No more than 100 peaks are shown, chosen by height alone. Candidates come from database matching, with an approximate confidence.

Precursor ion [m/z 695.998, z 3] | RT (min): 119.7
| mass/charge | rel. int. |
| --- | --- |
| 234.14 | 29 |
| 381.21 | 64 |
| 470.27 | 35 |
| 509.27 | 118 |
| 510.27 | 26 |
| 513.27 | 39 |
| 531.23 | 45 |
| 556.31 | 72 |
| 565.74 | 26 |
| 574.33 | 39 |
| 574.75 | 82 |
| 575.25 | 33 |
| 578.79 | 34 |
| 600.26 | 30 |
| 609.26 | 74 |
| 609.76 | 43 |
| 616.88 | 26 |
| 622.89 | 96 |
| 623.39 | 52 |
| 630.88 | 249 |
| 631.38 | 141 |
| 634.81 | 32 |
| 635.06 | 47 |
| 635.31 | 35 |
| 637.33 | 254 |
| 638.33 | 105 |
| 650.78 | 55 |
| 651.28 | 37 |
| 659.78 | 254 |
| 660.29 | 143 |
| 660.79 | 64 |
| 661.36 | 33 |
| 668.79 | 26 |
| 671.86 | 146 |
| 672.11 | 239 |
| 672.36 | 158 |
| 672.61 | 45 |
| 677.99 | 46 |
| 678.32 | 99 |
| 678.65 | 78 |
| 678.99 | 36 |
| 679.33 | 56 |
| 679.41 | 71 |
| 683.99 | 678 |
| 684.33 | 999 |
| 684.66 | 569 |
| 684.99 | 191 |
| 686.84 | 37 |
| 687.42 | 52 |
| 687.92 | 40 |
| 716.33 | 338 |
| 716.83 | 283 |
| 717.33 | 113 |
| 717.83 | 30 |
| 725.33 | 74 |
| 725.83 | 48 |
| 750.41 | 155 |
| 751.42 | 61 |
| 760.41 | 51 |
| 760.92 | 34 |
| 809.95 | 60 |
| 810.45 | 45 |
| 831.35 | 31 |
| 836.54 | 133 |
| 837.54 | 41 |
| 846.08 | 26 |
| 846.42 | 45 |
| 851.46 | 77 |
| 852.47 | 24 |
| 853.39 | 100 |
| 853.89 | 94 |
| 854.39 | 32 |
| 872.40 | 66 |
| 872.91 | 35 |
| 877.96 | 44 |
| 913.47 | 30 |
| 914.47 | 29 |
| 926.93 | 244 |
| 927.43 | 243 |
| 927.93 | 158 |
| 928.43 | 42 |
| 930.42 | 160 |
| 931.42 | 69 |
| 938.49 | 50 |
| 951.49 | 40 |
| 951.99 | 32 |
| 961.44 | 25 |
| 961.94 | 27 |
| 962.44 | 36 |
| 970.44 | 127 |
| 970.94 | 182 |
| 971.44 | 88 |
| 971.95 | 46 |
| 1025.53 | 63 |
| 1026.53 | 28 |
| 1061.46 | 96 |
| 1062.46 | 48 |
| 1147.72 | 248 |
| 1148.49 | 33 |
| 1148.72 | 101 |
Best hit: FPLGGDDEVMSSTLQQFSK
Confidence: 98%
Mods: none | Formula: C91H140N22O32S | Matched intensity: 26% | Bond coverage: 10 of 18 | Order taken from the database: F1-E8, S18-K19
Interpreted peaks: y12-NH3++ = 684.33, y5+ = 637.33, b9+ = 930.42, y6+ = 750.41, y4+ = 509.27, y5+ M+1 = 638.33, b10+ = 1061.46, y7+ = 851.46, b9+ M+1 = 931.42, y3+ = 381.21, y9+ = 1025.53, y6+ M+1 = 751.42, y8+ = 938.49, b10+ M+1 = 1062.46, y9++ = 513.27, y18-NH3++ M+2 = 962.44, y10++ = 578.79, b11+ = 1148.49, b8+ = 831.35, y2+ = 234.14, y9+ M+1 = 1026.53, y18-NH3++ M+1 = 961.94, y4+ M+1 = 510.27, y18-NH3++ = 961.44, y7+ M+1 = 852.47

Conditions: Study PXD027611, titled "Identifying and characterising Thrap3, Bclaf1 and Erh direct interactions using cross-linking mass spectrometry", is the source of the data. Origin (species): Mus musculus. Sample conditions: strain: mouse embryonic stem cells; material: nuclear extract; treatment: DSSO cross-linking; extract: anti-ARID1A immunoprecipitation, high-pH reversed-phase fractionated. Digestion: trypsin. Instrument used: Orbitrap Fusion Lumos. Fragmentation used: CID.